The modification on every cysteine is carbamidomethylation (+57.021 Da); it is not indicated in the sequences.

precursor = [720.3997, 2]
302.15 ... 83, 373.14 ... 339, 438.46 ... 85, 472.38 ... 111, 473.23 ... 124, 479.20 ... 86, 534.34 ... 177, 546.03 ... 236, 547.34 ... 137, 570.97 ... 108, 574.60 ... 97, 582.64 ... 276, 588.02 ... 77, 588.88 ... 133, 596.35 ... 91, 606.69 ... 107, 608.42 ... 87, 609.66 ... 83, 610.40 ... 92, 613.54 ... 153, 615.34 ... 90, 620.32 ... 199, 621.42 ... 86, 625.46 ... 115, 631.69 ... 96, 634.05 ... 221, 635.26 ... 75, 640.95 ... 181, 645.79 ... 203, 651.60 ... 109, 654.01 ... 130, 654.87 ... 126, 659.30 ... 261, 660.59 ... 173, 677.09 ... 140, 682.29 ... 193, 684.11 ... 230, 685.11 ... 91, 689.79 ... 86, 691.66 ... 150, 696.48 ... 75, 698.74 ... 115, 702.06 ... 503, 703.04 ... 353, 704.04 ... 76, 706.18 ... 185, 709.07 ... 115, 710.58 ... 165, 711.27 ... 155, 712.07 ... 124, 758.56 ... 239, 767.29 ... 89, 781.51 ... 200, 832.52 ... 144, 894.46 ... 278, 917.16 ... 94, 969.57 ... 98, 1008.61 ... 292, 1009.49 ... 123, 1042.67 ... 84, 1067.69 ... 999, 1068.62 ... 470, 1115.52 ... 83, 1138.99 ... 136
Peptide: (+42.01)-MQAPVLVLNDAVK
Est. probability: 99%
Competing matches: none in contention
Modified residues: acetylation on the N-terminus; Mass error: -0.4 ppm; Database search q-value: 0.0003; Organism: Ceratopteris richardii; Observed mass: 1438.785 Da; Order taken from the database: P4-L6, D10-K13
Assignments:
302.15 ... 83 b2, 373.14 ... 339 b3, 438.46 ... 85 ?, 472.38 ... 111 ?, 473.23 ... 124 ?, 479.20 ... 86 ?, 534.34 ... 177 y10++, 546.03 ... 236 ?, 547.34 ... 137 ?, 570.97 ... 108 ?, 574.60 ... 97 ?, 582.64 ... 276 ?, 588.02 ... 77 ?, 588.88 ... 133 ?, 596.35 ... 91 ?, 606.69 ... 107 ?, 608.42 ... 87 ?, 609.66 ... 83 ?, 610.40 ... 92 ?, 613.54 ... 153 ?, 615.34 ... 90 ?, 620.32 ... 199 ?, 621.42 ... 86 ?, 625.46 ... 115 ?, 631.69 ... 96 ?, 634.05 ... 221 y12++, 635.26 ... 75 ?, 640.95 ... 181 ?, 645.79 ... 203 ?, 651.60 ... 109 ?, 654.01 ... 130 ?, 654.87 ... 126 ?, 659.30 ... 261 y6, 660.59 ... 173 ?, 677.09 ... 140 ?, 682.29 ... 193 b6, 684.11 ... 230 ?, 685.11 ... 91 ?, 689.79 ... 86 ?, 691.66 ... 150 ?, 696.48 ... 75 ?, 698.74 ... 115 ?, 702.06 ... 503 ?, 703.04 ... 353 ?, 704.04 ... 76 ?, 706.18 ... 185 ?, 709.07 ... 115 ?, 710.58 ... 165 ?, 711.27 ... 155 p-H2O++, 712.07 ... 124 ?, 758.56 ... 239 y7, 767.29 ... 89 ?, 781.51 ... 200 b7, 832.52 ... 144 ?, 894.46 ... 278 b8, 917.16 ... 94 ?, 969.57 ... 98 ?, 1008.61 ... 292 b9, 1009.49 ... 123 b9 M+1, 1042.67 ... 84 ?, 1067.69 ... 999 y10, 1068.62 ... 470 y10 M+1, 1115.52 ... 83 ?, 1138.99 ... 136 ?

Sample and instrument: Species sampled: Ceratopteris richardii. Sample conditions: run type: fraction series; material: frond extract; extract: native extract, size exclusion chromatography. Digestion protease: trypsin. MS instrument: Orbitrap Fusion. Fragment tolerance: 0.5 m/z.